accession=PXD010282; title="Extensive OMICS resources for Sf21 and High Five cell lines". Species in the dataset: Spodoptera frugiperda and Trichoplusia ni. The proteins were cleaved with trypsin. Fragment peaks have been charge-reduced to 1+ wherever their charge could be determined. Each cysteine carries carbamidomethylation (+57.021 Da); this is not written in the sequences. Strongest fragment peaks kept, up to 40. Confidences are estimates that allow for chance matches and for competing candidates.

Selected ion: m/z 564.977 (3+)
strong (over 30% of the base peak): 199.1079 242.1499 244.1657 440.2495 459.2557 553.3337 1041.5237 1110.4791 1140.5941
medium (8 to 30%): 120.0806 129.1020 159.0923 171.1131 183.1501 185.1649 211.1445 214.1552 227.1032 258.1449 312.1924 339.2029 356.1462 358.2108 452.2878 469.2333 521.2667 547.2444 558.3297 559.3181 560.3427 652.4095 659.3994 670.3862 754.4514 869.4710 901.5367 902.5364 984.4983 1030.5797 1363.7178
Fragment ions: 129.1020 = y1-H2O, 171.1131 = a2, 183.1501 = int PI-CO, 199.1079 = b2, 211.1445 = int PI, 214.1552 = int IQ-CO, 242.1499 = int IQ, 244.1657 = y2, 312.1924 = b3, 339.2029 = int PIQ, 358.2108 = y3, 440.2495 = b4, 452.2878 = int PIQI, 459.2557 = y4, 521.2667 = y10^2+, 553.3337 = b5, 558.3297 = y5, 652.4095 = b6, 754.4514 = y7, 869.4710 = y8, 984.4983 = y9, 1041.5237 = y10, 1140.5941 = y11, 1363.7178 = y13-H2O
Interpretation: TPIQIVGDDLT[Dehydrated]VTNPK
Reliability: 80%
Other possibilities: TPIQIVGDD[Dehydrated]LTVTNPK, 5%; another sequence or form, 15%
Too few site-determining ions to place the modification firmly.